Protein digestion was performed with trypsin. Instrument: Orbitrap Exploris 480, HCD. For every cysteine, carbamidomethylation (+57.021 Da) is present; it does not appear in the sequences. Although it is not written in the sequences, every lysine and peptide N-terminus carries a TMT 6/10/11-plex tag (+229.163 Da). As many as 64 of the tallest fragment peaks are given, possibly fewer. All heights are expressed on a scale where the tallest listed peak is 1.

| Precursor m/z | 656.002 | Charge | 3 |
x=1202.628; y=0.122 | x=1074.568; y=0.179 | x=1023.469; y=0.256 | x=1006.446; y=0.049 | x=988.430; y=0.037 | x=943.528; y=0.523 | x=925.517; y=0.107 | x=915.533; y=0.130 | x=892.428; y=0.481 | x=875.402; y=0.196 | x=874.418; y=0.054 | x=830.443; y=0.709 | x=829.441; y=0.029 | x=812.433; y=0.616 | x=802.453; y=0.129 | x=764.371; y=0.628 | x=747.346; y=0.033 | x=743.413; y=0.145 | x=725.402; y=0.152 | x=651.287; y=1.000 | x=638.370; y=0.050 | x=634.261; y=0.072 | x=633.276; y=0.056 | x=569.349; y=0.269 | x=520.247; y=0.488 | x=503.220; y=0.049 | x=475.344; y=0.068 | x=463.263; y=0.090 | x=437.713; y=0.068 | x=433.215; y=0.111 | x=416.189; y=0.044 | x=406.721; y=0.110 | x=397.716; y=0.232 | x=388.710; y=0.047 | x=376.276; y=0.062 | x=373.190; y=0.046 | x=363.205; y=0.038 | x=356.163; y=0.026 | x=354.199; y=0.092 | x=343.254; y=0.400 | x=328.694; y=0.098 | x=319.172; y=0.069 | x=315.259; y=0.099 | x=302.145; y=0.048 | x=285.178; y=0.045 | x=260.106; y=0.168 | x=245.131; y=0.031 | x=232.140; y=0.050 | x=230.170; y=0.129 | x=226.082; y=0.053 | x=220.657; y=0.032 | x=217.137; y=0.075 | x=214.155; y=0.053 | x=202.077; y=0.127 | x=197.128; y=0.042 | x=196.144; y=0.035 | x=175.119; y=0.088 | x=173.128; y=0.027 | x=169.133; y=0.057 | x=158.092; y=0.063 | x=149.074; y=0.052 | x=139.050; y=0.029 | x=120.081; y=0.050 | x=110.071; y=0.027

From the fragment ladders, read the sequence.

For the precursor at m/z 656.002 in charge state 3+, the neutral mass is 1964.984 Da.

y series from the C-terminal end, starting value H2O + H+ (19.018):
y1 175.119: +156.101 = R
y2 232.140: +57.021 = G
y3 319.172: +87.032 = S
y4 433.215: +114.043 = N
y5 520.247: +87.032 = S
y6 651.287: +131.040 = M
y7 764.371: +113.084 = L/I
y8 892.428: +128.057 = Q
y9 1023.469: +131.041 = M
Spacing between the final y ion and MH+: 942.52 = an unread stretch

b ladder, starting at 1.007 for a proton, read from the N-terminus:
b1 343.254: +342.247 = L/I with the terminal +229.16
b3 569.349: +226.095 = perhaps E + P (order unknown)
b5 743.413: +174.064 = a mass that would fit S + S
b6 830.443: +87.030 = S
b7 943.528: +113.085 = L/I
b8 1074.568: +131.040 = M
b9 1202.628: +128.060 = Q

Combined: L{226.095}{174.064}SLMQLMSNSGR. These steps give only the mass of each gap. L = Leu or Ile.

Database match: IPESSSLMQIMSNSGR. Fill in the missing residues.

226.095: PE, 226.095 by calculation
174.064: SS, 174.064 by calculation
The peptide's calculated mass is 1964.986 Da.

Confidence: 0.99
Assignments: 651.287: y6; 830.443: b6; 764.371: y7; 812.433: b6-H2O; 943.528: b7; 520.247: y5; 892.428: y8; 343.254: b1; 569.349: b3; 1023.469: y9; 875.402: y8-NH3; 1074.568: b8; 260.106: internal MQ; 725.402: b5-H2O; 743.413: b5; 915.533: a7; 802.453: a6; 230.170: tag ion; 1202.628: b9; 433.215: y4; 925.517: b7-H2O; 315.259: a1; 175.119: y1; 217.137: internal LM-CO; 634.261: y6-NH3; 319.172: y3; 437.713: y8-H2O++; 158.092: y1-NH3; 633.276: y6-H2O; 874.418: y8-H2O; 232.140: y2; 638.370: b4-H2O; 503.220: y5-NH3; 1006.446: y9-NH3; 302.145: y3-NH3; 373.190: internal LMQ; 416.189: y4-NH3; 747.346: y7-NH3; 245.131: internal LM